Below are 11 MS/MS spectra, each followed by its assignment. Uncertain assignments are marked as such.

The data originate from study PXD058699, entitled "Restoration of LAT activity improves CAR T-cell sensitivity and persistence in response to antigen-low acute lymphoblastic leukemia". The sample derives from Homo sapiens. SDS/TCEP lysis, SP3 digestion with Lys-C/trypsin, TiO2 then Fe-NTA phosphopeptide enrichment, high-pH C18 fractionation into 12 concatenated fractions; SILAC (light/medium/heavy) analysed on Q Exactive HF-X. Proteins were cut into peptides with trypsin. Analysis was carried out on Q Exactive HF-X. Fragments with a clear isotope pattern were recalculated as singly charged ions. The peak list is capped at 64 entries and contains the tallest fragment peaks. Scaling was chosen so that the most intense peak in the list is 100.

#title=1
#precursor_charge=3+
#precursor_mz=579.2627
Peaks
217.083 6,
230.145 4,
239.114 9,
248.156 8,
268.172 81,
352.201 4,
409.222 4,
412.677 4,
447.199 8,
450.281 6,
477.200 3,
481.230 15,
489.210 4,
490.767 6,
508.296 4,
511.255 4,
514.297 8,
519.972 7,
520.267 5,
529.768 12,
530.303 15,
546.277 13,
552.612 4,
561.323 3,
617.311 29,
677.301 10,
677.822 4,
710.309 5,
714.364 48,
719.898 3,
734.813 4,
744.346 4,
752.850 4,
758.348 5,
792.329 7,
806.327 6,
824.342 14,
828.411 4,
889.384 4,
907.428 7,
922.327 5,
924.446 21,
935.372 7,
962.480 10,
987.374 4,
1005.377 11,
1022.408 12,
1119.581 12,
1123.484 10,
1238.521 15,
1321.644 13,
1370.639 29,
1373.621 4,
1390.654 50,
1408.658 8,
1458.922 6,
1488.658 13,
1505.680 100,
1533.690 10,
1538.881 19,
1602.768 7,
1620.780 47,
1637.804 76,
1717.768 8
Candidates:
  K[Label:2H(4)]DS[Phospho]SDR[Label:13C(6)]ENPPHDSR[Label:13C(6)]	80%
  K[Label:2H(4)]DSS[Phospho]DR[Label:13C(6)]ENPPHDSR[Label:13C(6)]	20%
The peaks do not settle the modification site.
Ions assigned (top candidate):
268.172 y2
520.267 y4
617.311 y5
714.364 y6
828.411 y7
1119.581 y9
1321.644 y11
1488.658 y12
248.156 b2
1022.408 b8
677.301 b11^2
734.813 b12^2
1390.654 y12-H3PO4
1505.680 y13-H3PO4
230.145 b2-H2O
924.446 b8-H3PO4
1005.377 b8-NH3
511.255 b9-H3PO4^2
1370.639 b12-H3PO4
447.199 int. PPHD

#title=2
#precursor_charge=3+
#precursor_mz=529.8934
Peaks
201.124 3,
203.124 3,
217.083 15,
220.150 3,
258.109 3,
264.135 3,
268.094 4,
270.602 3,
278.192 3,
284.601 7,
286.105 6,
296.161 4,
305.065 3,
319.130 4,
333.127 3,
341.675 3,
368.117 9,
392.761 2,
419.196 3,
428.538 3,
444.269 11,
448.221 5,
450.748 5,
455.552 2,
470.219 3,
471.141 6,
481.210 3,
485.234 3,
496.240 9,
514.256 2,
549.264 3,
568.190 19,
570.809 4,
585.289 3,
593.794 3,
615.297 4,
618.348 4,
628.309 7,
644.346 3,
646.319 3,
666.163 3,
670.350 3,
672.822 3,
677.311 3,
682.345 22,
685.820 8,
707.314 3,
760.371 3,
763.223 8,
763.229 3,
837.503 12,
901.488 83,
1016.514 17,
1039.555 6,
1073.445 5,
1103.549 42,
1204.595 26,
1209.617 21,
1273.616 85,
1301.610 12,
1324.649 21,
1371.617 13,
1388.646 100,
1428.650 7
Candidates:
  TDS[Phospho]TSDGR[Label:13C(6)]PAWM[Oxidation]R[Label:13C(6)]	40%
  TDST[Phospho]SDGR[Label:13C(6)]PAWM[Oxidation]R[Label:13C(6)]	30%
  T[Phospho]DSTSDGR[Label:13C(6)]PAWM[Oxidation]R[Label:13C(6)]	25%
  TDSTS[Phospho]DGR[Label:13C(6)]PAWM[Oxidation]R[Label:13C(6)]	5%
The peaks do not settle the modification site.
Ions assigned (top candidate):
514.256 y3
585.289 y4
682.345 y5
341.675 y5^2
901.488 y7
1016.514 y8
1103.549 y9
1204.595 y10
217.083 b2
618.348 y5-CH4SO
1039.555 y9-CH4SO
593.794 y10-H2O^2
1273.616 y11-H3PO4
1388.646 y12-H3PO4
286.105 b3-H3PO4
220.150 int. GR[Label:13C(6)]

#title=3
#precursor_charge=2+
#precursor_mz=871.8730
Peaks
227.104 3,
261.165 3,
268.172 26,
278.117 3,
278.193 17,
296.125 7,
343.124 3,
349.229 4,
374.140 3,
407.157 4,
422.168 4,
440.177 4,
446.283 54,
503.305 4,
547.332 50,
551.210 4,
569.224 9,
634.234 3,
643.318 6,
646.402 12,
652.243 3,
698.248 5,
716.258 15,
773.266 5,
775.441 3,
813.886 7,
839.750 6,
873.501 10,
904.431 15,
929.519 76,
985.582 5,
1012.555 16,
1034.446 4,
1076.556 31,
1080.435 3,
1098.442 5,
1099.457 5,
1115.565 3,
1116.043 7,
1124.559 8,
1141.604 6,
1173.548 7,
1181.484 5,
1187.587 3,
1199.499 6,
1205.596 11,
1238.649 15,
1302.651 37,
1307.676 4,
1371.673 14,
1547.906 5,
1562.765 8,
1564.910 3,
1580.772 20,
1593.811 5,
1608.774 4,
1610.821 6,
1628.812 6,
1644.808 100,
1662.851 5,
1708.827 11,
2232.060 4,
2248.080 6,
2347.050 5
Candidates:
  GSES[Phospho]PEM[Oxidation]GPEVTPAPR[Label:13C(6)]	98%
Modifications: phosphorylation on S4, oxidation on M7 and a heavy SILAC label on R16
Theoretical neutral mass: 1741.7326 Da
Bond coverage: 10 of 15
Ions assigned:
278.193 y2
349.229 y3
446.283 y4
547.332 y5
646.402 y6
775.441 y7
929.519 y9
1076.556 y10
1205.596 y11
1302.651 y12
261.165 y2-NH3
1012.555 y10-CH4SO
1141.604 y11-CH4SO
1187.587 y11-H2O
1238.649 y12-CH4SO
643.318 y12-NH3^2
1371.673 y13-H3PO4
343.124 b4-H3PO4
440.177 b5-H3PO4
569.224 b6-H3PO4
716.258 b7-H3PO4
1098.442 b11-H3PO4
1199.499 b12-H3PO4
227.104 int. PE
374.140 int. PEM[Oxidation]

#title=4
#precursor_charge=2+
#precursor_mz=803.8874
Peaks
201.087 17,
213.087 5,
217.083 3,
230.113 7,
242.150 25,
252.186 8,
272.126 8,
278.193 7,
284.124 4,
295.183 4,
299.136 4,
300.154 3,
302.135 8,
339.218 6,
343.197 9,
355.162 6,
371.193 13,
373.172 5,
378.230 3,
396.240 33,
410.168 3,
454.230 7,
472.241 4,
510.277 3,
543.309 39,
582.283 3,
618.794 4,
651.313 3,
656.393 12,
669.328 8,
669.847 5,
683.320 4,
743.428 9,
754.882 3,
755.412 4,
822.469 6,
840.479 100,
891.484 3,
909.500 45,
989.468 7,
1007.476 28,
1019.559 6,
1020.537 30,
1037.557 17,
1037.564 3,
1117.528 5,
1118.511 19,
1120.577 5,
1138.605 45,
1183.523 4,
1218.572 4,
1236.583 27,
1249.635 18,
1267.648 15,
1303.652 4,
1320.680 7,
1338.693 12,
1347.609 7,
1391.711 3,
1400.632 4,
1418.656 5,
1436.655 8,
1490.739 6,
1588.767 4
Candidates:
  VAAETQS[Phospho]PSLFGSTK[Label:2H(4)]	99%
Modifications: phosphorylation on S7 and a SILAC label on K15
Theoretical neutral mass: 1605.7589 Da
Bond coverage: 12 of 14
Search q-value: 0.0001
Ions assigned:
252.186 y2
339.218 y3
396.240 y4
543.309 y5
656.393 y6
743.428 y7
840.479 y8
1007.476 y9
1236.583 y11
618.794 y11^2
683.320 y12^2
1436.655 y13
242.150 b3
371.193 b4
472.241 b5
378.230 y4-H2O
822.469 y8-H2O
909.500 y9-H3PO4
989.468 y9-H2O
1037.557 y10-H3PO4
1117.528 y10-H2O
1118.511 y10-NH3
1138.605 y11-H3PO4
1218.572 y11-H2O
1267.648 y12-H3PO4
1347.609 y12-H2O
1338.693 y13-H3PO4
1418.656 y13-H2O
669.847 y13-H3PO4^2
454.230 b5-H2O
582.283 b6-H2O
669.328 b7-H3PO4
343.197 a4
201.087 int. AE
230.113 int. TQ
272.126 int. AAE
284.124 int. AET-H2O
302.135 int. AET
373.172 int. AAET

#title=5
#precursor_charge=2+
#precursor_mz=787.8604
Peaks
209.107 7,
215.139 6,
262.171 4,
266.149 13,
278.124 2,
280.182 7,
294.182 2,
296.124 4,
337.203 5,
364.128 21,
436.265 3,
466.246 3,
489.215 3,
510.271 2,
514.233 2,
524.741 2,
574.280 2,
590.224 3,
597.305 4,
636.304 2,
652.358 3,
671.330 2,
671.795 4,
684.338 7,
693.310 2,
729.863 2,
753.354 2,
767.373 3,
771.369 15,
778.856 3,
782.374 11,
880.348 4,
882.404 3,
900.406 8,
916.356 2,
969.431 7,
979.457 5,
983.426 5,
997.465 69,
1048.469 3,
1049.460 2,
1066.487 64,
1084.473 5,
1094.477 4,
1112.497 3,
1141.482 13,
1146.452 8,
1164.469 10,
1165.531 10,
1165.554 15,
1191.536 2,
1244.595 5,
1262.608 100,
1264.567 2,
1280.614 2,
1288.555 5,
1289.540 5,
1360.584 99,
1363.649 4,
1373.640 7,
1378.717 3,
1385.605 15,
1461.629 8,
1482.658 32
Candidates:
  LTPVS[Phospho]PESSSTEEK[Label:2H(4)]	99%
Modifications: phosphorylation on S5 and a SILAC label on K14
Theoretical neutral mass: 1573.7062 Da
Bond coverage: 10 of 13
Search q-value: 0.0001
Ions assigned:
280.182 y2
510.271 y4
597.305 y5
684.338 y6
771.369 y7
900.406 y8
997.465 y9
1164.469 y10
1360.584 y12
1461.629 y13
215.139 b2
262.171 y2-H2O
753.354 y7-H2O
882.404 y8-H2O
979.457 y9-H2O
1066.487 y10-H3PO4
1146.452 y10-H2O
1165.554 y11-H3PO4
1262.608 y12-H3PO4
671.795 y12-H2O^2
1363.649 y13-H3PO4
294.182 b3-H2O
778.856 precursor-H2O^2
364.128 int. PVS[Phospho]
590.224 int. PVS[Phospho]PE

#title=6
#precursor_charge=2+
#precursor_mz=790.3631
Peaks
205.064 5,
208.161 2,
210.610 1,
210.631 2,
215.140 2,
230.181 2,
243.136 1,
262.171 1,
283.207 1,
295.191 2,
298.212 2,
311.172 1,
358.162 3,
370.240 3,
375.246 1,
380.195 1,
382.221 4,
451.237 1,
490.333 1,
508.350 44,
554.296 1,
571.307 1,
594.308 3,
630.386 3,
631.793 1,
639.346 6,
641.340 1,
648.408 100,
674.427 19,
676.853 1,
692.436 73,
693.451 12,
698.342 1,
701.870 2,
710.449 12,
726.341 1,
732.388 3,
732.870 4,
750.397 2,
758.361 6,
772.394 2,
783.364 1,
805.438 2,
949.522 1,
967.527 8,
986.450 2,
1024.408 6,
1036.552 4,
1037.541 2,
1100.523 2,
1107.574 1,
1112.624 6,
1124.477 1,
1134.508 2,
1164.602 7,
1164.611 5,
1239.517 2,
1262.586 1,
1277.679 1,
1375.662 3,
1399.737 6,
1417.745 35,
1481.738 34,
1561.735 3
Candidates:
  GM[Oxidation]LGAS[Phospho]PNR[Label:13C(6)]PDSSGK[Label:2H(4)]	90%
Modifications: oxidation on M2, phosphorylation on S6, a heavy SILAC label on R9 and a SILAC label on K15
Theoretical neutral mass: 1578.7107 Da
Bond coverage: 8 of 14
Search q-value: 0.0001
Ions assigned:
208.161 y2
295.191 y3
382.221 y4
594.308 y6
967.527 y9
1134.508 y10
1262.586 y12
631.793 y12^2
1375.662 y13
205.064 b2
949.522 y9-H2O
1036.552 y10-H3PO4
1107.574 y11-H3PO4
554.296 y11-H3PO4^2
1164.602 y12-H3PO4
1277.679 y13-H3PO4
639.346 y13-H3PO4^2
311.172 b4-CH4SO
1100.523 b11-H3PO4
758.361 precursor-CH4SO^2

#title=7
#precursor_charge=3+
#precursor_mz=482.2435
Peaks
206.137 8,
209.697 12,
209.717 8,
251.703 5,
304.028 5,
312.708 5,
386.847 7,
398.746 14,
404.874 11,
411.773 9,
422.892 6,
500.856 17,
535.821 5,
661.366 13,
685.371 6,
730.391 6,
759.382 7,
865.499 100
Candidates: no reliable match

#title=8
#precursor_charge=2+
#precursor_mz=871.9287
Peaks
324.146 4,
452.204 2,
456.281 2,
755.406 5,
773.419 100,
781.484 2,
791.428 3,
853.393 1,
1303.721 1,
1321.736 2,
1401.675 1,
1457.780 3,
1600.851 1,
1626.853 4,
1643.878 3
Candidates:
  WHQVETT[Phospho]PLR[Label:13C(6)]EEK[Label:2H(4)]	60%
  WHQVET[Phospho]TPLR[Label:13C(6)]EEK[Label:2H(4)]	25%
The peaks do not settle the modification site.
Ions assigned (top candidate):
781.484 y6
324.146 b2
452.204 b3
1321.736 y11-H3PO4
1401.675 y11-H2O

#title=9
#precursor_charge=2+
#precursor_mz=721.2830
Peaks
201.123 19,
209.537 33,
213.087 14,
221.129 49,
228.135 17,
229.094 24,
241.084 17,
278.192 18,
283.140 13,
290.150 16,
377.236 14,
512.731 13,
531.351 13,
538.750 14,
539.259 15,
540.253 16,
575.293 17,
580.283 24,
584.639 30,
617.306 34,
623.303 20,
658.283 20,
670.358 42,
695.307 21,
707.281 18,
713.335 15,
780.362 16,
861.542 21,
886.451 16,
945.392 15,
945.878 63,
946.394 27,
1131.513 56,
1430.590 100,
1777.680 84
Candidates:
  M[Oxidation]WYFT[Phospho]SDFSR[Label:13C(6)]	25%
  M[Oxidation]WYFTS[Phospho]DFSR[Label:13C(6)]	5%
The peaks do not settle the modification site.
Ions assigned (top candidate):
617.306 y5
945.392 y7

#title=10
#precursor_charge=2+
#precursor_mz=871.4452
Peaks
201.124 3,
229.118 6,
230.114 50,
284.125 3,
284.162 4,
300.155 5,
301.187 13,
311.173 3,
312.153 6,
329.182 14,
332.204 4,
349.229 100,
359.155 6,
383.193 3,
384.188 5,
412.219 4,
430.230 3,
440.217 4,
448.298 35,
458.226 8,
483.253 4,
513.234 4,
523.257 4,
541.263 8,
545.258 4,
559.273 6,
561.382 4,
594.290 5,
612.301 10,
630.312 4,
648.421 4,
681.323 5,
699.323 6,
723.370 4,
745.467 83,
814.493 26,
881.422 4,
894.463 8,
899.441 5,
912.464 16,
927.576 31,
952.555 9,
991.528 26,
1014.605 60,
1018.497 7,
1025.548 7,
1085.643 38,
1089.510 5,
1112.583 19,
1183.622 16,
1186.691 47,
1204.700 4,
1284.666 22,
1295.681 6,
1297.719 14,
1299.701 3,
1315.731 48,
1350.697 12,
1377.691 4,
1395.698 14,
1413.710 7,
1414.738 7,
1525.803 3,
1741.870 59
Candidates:
  SAAVETASLS[Phospho]PSLVPAR[Label:13C(6)]	99%
Modifications: phosphorylation on S10 and a heavy SILAC label on R17
Theoretical neutral mass: 1740.8755 Da
Bond coverage: 11 of 16
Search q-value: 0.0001
Ions assigned:
349.229 y3
448.298 y4
561.382 y5
745.467 y7
912.464 y8
1025.548 y9
1112.583 y10
1183.622 y11
1284.666 y12
1413.710 y13
230.114 b3
329.182 b4
458.226 b5
559.273 b6
630.312 b7
332.204 y3-NH3
814.493 y8-H3PO4
894.463 y8-H2O
927.576 y9-H3PO4
1014.605 y10-H3PO4
1085.643 y11-H3PO4
1186.691 y12-H3PO4
1315.731 y13-H3PO4
1395.698 y13-H2O
311.173 b4-H2O
440.217 b5-H2O
541.263 b6-H2O
612.301 b7-H2O
899.441 b10-H3PO4
1295.681 b14-H3PO4
301.187 a4
430.230 a5
201.124 int. SL
229.118 int. VE
300.155 int. AVE

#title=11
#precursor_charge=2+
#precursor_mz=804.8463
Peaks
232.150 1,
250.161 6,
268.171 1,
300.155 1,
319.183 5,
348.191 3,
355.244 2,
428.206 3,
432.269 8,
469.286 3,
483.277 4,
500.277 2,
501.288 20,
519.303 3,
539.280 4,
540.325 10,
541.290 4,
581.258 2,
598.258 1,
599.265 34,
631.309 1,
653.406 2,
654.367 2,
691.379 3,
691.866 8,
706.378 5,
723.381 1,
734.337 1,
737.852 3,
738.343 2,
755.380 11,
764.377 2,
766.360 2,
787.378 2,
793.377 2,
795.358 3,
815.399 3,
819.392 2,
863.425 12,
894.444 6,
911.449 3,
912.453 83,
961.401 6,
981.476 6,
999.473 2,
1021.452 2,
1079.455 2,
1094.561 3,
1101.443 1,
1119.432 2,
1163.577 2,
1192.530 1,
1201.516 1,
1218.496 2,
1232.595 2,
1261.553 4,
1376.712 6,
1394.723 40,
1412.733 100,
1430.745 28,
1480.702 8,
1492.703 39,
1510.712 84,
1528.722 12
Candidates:
  R[Label:13C(6)]SS[Phospho]LS[Phospho]PPSSAYER[Label:13C(6)]	90%
  R[Label:13C(6)]S[Phospho]SLS[Phospho]PPSSAYER[Label:13C(6)]	10%
The peaks do not settle the modification site.
Modifications: a heavy SILAC label on R1, phosphorylation on S3, phosphorylation on S5 and a heavy SILAC label on R13
Theoretical neutral mass: 1607.6785 Da
Bond coverage: 6 of 12
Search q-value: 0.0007
Ions assigned (top candidate):
631.309 y5
815.399 y7
912.453 y8
1079.455 y9
1192.530 y10
250.161 b2
894.444 y8-H2O
981.476 y9-H3PO4
1094.561 y10-H3PO4
1261.553 y11-H3PO4
232.150 b2-H2O
319.183 b3-H3PO4
432.269 b4-H3PO4
599.265 b5-H3PO4
793.377 b7-H3PO4
1119.432 b10-NH3